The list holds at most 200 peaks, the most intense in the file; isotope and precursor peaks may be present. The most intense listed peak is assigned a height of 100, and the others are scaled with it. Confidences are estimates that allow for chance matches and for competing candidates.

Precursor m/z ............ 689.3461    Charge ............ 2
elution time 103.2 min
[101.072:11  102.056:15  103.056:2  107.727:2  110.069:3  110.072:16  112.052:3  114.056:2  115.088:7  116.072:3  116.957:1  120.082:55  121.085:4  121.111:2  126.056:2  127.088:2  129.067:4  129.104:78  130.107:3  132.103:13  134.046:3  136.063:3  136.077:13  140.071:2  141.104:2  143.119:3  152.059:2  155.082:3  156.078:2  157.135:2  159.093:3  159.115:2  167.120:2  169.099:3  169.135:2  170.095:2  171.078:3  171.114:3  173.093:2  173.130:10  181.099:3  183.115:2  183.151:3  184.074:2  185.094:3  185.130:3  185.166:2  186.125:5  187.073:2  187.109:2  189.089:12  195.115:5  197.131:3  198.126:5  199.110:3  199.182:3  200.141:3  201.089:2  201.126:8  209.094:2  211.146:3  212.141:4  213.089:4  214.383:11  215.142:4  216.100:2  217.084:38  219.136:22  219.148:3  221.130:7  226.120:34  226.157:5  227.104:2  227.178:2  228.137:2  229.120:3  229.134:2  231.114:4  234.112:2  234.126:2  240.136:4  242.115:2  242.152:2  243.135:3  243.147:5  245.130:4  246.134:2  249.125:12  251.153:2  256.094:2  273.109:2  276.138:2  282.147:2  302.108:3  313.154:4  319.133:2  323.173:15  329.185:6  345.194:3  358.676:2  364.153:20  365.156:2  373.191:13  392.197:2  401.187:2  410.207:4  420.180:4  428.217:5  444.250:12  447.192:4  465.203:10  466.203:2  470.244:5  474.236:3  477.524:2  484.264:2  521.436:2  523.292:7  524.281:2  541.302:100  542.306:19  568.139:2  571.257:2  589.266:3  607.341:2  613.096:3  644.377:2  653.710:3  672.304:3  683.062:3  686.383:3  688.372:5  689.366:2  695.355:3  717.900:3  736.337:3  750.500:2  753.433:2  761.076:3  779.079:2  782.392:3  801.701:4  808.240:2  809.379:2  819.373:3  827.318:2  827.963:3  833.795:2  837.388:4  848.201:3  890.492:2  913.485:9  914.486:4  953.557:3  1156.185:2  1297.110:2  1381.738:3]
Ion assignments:
* 541.302 = y5
* 120.082 = F immonium
* 217.084 = b2
* 226.120 = int PQ
* 219.136 = y2
* 364.153 = b3
* 542.306 = y5 13C
* 323.173 = int PPQ
* 102.056 = E immonium
* 132.103 = y1
* 373.191 = int PQF
* 249.125 = int FT
* 444.250 = y4
* 189.089 = a2
* 101.072 = Q immonium
* 465.203 = b4
* 913.485 = y8
* 201.126 = y2-H2O
* 523.292 = y5-H2O
* 221.130 = int FT-CO
* 329.185 = y3-H2O
* 198.126 = int PQ-CO
* 470.244 = int PQFP
* 195.115 = int PP
* 410.207 = int PPQS
* 914.486 = y8 13C
* 447.192 = b4-H2O
* 837.388 = b7
* 245.130 = int FP
* 121.085 = F immonium 13C
* 313.154 = int PQS
* 231.114 = int FT-H2O
* 695.355 = int PQFPPQ
* 199.110 = int TP
* 819.373 = b7-H2O
* 672.304 = b6-H2O
* 171.114 = int TP-CO
* 474.236 = int FTPQ
* 181.099 = int TP-H2O
* 524.281 = y5-NH3
* 365.156 = b3 13C
* 216.100 = int QS
* 276.138 = int QF
* 809.379 = a7
* 167.120 = int PP-CO
* 466.203 = b4 13C
ID: SEFTPQFPPQSL
Match probability: 0.99
Modified residues: none; Precursor error: +11.9 ppm; Matched intensity: 56%; Protein match: TOX high mobility group box family member 3 (TOX3, O15405)

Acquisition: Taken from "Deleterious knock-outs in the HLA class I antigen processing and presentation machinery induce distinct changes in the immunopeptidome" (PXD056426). Source species: Homo sapiens. Sample conditions: strain: HAP1; material: cultured cells; extract: HLA class I immunopeptides (W6/32 immunoprecipitation). The workflow contained no protease digestion step. Spectra were acquired by HCD fragmentation; the instrument was Q Exactive HF.